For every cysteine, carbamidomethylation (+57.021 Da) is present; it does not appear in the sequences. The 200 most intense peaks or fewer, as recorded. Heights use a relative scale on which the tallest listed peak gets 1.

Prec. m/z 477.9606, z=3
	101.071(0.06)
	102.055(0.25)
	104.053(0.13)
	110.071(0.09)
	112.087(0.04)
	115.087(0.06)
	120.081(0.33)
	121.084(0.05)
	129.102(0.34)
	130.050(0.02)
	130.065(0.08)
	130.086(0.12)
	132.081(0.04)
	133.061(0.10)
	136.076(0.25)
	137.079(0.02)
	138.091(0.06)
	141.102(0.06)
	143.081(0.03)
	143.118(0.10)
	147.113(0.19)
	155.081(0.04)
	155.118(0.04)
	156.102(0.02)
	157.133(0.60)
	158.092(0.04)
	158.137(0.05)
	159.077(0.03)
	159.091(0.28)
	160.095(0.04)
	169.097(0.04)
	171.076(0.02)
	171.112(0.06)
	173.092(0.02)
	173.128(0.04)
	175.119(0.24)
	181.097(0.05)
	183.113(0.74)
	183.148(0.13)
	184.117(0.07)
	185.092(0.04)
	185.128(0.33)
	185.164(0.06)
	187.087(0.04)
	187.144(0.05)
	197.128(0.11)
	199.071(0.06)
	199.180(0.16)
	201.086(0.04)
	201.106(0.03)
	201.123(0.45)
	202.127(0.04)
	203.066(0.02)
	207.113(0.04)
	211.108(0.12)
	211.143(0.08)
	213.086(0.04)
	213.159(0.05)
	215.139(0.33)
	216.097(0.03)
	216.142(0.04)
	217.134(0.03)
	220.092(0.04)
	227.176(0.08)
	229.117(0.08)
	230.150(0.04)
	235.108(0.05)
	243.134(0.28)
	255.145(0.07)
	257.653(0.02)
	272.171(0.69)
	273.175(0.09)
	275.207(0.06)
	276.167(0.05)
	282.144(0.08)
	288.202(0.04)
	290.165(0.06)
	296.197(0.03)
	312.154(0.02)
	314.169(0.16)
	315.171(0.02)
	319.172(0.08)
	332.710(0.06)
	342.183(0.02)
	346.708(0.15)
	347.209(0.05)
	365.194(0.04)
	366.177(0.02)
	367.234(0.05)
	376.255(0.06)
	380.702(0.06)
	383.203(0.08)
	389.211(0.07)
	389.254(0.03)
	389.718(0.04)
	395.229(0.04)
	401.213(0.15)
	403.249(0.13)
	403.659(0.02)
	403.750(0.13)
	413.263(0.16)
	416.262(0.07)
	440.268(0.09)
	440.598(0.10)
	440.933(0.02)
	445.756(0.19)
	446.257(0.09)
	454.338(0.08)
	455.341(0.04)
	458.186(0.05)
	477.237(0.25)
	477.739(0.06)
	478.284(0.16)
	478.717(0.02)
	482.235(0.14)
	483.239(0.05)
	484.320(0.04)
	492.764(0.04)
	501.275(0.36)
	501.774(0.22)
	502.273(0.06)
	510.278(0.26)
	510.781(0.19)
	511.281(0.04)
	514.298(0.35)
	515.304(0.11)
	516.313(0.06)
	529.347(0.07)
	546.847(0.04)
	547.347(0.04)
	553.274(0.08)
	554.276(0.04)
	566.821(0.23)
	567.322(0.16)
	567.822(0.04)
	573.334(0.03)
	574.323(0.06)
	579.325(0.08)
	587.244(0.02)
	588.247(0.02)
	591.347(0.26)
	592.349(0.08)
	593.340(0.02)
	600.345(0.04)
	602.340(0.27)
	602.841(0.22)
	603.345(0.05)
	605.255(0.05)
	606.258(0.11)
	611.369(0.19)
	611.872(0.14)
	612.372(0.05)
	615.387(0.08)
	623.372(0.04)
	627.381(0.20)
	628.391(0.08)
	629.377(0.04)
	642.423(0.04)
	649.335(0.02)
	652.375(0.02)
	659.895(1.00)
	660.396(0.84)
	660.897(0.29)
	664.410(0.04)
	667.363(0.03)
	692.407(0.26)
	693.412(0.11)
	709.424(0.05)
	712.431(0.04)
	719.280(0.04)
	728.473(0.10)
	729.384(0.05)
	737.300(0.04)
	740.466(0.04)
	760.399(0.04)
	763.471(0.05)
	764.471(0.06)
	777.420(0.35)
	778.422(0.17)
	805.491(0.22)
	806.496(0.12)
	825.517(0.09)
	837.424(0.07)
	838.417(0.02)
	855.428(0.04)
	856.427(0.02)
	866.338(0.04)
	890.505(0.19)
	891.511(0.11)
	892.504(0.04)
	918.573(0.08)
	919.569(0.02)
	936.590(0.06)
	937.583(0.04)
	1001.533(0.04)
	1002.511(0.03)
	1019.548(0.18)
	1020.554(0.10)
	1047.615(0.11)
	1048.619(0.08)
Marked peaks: 102.055 E immonium, 112.087 R-17 immonium, 158.092 y1-17, 175.119 y1, 183.148 a2, 211.143 b2, 255.145 y2-17, 257.653 y4(2+), 272.171 y2, 273.175 y2+i, 346.708 b6(2+), 347.209 b6(2+)+i, 383.203 y3-18, 401.213 y3, 403.249 b7(2+), 403.750 b7(2+)+i, 440.268 y11(3+), 440.598 y11(3+)+i, 440.933 y11(3+)+2i, 514.298 y4, 515.304 y4+i, 546.847 y9(2+), 547.347 y9(2+)+i, 579.325 PERPV internal, 593.340 b5, 611.369 y10(2+), 611.872 y10(2+)+i, 612.372 y10(2+)+2i, 627.381 y5, 629.377 b11(2+), 659.895 y11(2+), 660.396 y11(2+)+i, 660.897 y11(2+)+2i, 664.410 a6, 692.407 b6, 693.412 b6+i, 740.466 y6, 805.491 b7, 806.496 b7+i, 918.573 b8, 919.569 b8+i, 936.590 y8
Call: LPERPVLLIEPR
Assignment confidence: very high
Mods: none
Monoisotopic mass: 1430.8609 Da
Observed mass: 1430.860 Da
Further peaks fit a co-eluting peptide: EVALELWNTTKK [z=3] - 147.113 y1, 229.117 b2, 275.207 y2, 376.255 y3, 591.347 y5, 777.420 y6, 890.505 y7, 1019.548 y8

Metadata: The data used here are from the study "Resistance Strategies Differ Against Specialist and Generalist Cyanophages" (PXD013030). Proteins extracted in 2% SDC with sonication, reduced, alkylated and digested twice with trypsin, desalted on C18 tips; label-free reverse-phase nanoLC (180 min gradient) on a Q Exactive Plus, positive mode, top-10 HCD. Conditions of this sample: organism: Synechococcus; treatment: cyanophage infection. The protease used was trypsin. Fragmentation by HCD.